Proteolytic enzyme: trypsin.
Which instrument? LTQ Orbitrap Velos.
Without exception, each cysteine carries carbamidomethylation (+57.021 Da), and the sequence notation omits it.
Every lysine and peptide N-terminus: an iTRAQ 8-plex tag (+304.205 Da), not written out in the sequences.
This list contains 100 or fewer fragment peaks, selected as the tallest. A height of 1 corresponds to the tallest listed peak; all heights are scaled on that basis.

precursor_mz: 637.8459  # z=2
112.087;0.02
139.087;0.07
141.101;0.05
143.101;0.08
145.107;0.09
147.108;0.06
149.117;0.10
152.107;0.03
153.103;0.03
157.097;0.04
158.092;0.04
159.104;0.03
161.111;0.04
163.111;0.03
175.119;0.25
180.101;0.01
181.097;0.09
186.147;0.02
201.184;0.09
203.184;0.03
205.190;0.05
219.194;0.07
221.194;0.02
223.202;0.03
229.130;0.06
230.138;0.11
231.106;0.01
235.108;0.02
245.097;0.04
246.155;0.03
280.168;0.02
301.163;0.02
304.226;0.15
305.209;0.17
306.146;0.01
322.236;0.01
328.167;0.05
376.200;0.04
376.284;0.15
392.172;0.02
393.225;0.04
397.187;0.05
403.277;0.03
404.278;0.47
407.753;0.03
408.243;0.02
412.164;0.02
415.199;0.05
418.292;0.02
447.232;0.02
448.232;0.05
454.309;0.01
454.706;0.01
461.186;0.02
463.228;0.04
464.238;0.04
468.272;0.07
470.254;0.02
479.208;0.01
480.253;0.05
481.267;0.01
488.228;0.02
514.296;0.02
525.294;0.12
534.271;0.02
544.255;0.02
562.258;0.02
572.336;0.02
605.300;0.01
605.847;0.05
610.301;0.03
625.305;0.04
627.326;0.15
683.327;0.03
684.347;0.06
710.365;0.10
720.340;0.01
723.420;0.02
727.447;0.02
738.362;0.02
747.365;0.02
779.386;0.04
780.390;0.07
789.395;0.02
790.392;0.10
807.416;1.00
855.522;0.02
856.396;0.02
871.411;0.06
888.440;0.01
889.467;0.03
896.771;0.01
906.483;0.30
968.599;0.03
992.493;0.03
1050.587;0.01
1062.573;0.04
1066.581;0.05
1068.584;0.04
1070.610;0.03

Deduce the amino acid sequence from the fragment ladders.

In neutral form, the 2+ precursor at m/z 637.8459 has a mass of 1273.677 Da.

y ladder from the C-terminus, baseline water + proton = 19.018:
y1 175.119: +156.101 = R
y2 246.155: +71.036 = A
y3 393.225: +147.070 = F
y4 480.253: +87.028 = S
y5 627.326: +147.073 = F
y7 871.411: +244.085 = tentatively D + E, or M(+15.99) + P, order unknown
Delta mass, final y ion to intact peptide (MH+): 403.27 = V with the terminal +304.21

From these steps alone: V{244.085}FSFAR.

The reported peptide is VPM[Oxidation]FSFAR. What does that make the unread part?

- PM[Oxidation]: calculated 244.088, observed 244.085
Calculated mass 1273.680 Da; observed 1273.677 Da.

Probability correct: 99%
Peaks accounted for:
m/z 112.09: R-NH3 immonium
m/z 158.09: y1-NH3
m/z 175.12: y1
m/z 229.13: y2-NH3
m/z 246.16: y2
m/z 306.15: internal SFA
m/z 376.20: y3-NH3
m/z 376.28: a1
m/z 393.23: y3
m/z 404.28: b1
m/z 463.23: y4-NH3
m/z 480.25: y4
m/z 605.85: precursor-CH4SO²⁺
m/z 610.30: y5-NH3
m/z 627.33: y5
m/z 710.37: y6-CH4SO
m/z 807.42: y7-CH4SO
m/z 871.41: y7